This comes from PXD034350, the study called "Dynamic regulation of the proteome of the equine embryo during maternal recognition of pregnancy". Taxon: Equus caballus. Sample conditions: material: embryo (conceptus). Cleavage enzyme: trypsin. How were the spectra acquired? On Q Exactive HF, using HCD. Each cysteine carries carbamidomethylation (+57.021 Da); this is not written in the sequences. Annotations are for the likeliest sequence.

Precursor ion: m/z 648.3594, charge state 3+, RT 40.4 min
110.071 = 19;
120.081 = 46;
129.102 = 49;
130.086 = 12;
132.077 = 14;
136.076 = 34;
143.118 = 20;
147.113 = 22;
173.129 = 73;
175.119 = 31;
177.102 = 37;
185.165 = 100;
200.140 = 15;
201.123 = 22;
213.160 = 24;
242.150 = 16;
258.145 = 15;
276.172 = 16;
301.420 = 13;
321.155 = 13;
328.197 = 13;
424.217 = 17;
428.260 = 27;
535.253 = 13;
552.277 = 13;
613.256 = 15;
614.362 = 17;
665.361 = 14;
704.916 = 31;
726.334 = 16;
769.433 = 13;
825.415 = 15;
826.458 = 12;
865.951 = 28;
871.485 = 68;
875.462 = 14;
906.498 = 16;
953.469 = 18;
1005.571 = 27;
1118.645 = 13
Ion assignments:
110.071,immonium H
129.102,y1-H2O
130.086,y1-NH3
136.076,immonium Y
147.113,y1
185.165,a2
213.160,b2
424.217,y3
535.253,y4-NH3
552.277,y4
665.361,y5
825.415,b8
865.951,y15 2+
906.498,y7
1005.571,y8
1118.645,y9
Candidate: VITDSTAHLVQLLQNYK
Posterior probability: 0.99
Mods: none
Theoretical neutral mass: 1942.0524 Da
Cleavages seen: 8 of 16
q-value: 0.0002
From protein: Tripartite motif containing 16 (TRIM16, A0A3Q2H6T2)